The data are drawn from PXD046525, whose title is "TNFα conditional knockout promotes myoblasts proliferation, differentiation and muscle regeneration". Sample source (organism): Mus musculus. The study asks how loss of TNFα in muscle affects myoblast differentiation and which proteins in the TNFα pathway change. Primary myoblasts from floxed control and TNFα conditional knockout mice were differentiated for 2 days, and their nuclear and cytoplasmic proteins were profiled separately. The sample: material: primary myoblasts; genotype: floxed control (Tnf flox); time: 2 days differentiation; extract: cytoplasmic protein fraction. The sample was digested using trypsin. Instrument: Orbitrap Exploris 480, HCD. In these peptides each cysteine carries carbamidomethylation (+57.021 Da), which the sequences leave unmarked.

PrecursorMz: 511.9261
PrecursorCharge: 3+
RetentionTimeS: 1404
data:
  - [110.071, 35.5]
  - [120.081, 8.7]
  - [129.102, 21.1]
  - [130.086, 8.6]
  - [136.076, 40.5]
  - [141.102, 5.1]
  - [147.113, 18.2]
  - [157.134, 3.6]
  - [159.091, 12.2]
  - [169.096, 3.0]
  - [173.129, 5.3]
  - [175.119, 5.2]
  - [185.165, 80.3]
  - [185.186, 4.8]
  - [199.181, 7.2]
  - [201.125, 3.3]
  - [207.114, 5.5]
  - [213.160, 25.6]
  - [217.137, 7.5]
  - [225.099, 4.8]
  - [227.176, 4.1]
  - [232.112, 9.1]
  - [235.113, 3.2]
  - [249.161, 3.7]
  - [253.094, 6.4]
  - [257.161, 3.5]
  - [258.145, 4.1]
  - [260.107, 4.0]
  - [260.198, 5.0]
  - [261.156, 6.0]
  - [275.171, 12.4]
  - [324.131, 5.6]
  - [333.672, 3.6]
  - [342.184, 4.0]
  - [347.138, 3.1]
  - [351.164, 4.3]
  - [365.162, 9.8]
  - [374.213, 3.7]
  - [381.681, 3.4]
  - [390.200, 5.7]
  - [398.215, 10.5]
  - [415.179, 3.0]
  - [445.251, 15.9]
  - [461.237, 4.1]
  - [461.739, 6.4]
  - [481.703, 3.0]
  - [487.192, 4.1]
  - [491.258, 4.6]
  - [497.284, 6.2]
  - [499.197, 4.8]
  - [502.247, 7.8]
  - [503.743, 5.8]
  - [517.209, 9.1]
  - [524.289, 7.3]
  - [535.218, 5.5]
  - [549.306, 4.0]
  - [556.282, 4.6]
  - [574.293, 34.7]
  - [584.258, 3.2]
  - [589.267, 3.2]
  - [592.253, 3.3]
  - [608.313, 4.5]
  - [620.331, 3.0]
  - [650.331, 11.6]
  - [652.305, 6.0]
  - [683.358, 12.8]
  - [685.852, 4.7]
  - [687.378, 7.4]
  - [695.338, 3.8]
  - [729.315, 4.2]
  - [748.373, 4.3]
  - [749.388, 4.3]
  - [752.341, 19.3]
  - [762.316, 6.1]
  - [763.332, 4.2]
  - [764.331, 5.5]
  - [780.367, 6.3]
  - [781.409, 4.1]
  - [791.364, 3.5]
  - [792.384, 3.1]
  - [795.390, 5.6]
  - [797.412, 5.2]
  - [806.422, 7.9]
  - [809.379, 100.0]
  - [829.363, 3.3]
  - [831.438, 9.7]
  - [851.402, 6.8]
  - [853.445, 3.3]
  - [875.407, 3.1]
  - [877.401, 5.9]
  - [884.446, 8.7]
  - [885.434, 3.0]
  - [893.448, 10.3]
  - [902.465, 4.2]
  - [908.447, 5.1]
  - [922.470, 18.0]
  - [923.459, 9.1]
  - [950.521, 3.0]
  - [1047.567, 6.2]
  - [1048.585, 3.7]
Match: YADHPPAVWVHNK
Certainty: almost certain
Modifications: none; Monoisotopic mass: 1532.7524 Da; Precursor mass error: +2.6 ppm; Explained intensity: 28%; From protein: Oxidoreductase NAD-binding domain-containing protein 1 (Oxnad1, Q8VE38); Residues the ladder does not order: D3-H4, P6-A7
Matched peaks: 110.07 is imm. H, 129.10 is y1-H2O, 130.09 is y1-NH3, 136.08 is imm. Y, 147.11 is y1, 159.09 is imm. W, 207.11 is a2, 261.16 is y2, 324.13 is int(ADH), 333.67 is y5-NH3^2, 342.18 is y5^2, 398.22 is y3, 487.19 is b4, 497.28 is y4, 524.29 is y9^2, 650.33 is y11^2, 683.36 is y5, 685.85 is y12^2, 752.34 is b7, 851.40 is b8, 950.52 is y8, 1047.57 is y9
Another precursor seems to contribute: VLGGSFADQK (2+, m/z 511.27): 213.16 is b2, 275.17 is y2, 390.20 is y3, 461.24 is y4, 695.34 is y6, 809.38 is y8